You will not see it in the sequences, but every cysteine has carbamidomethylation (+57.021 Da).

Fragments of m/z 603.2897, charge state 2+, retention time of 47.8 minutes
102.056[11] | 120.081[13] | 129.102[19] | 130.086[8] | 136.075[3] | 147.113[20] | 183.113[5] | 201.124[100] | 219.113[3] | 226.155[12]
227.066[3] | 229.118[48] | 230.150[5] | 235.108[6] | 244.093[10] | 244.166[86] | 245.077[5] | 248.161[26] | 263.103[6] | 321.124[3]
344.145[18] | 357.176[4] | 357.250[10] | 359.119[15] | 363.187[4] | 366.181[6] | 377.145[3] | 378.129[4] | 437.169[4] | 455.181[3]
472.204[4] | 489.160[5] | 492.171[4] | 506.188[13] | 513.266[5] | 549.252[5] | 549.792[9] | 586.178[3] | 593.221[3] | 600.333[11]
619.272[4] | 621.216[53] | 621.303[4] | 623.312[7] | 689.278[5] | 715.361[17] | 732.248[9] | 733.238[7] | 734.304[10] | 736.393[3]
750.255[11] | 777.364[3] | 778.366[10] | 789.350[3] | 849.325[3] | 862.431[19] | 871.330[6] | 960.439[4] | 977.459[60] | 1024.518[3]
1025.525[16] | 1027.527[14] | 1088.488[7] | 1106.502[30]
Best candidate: VEDFDNEIPK
Confidence: near certain, 99%
Modified residues: none | Monoisotopic mass: 1204.5612 Da | Intensity explained: 69% | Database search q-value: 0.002 | Precursor neutral mass: 1204.565 Da | Cleavage: one end was not made by the enzyme | Order taken from the database: N6-E7
Annotated peaks:
y1: 147.11
y2: 244.17
y3: 357.25
y5: 600.33
y6: 715.36
y7: 862.43
y8: 977.46
y9: 1106.50
b2: 229.12
b3: 344.15
b7: 849.33
y1-18: 129.10
y1-17: 130.09
y2-18: 226.16
y8-17: 960.44
y9-18: 1088.49
a2: 201.12
int. ED-18: 227.07
int. DF-28: 235.11
int. NE: 244.09
int. ED: 245.08
int. DF: 263.10
int. NEI: 357.18
int. DNE: 359.12
int. FDN: 377.15
int. DFD: 378.13
int. DNEI: 472.20
int. DFDN: 492.17
int. FDNE: 506.19
imm(E): 102.06
imm(F): 120.08

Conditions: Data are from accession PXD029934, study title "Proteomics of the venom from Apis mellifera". In terms of species, the sample is from Apis mellifera. Conditions of this sample: material: crude venom. Protein digestion was performed with trypsin. For these measurements the instrument was Q Exactive HF-X.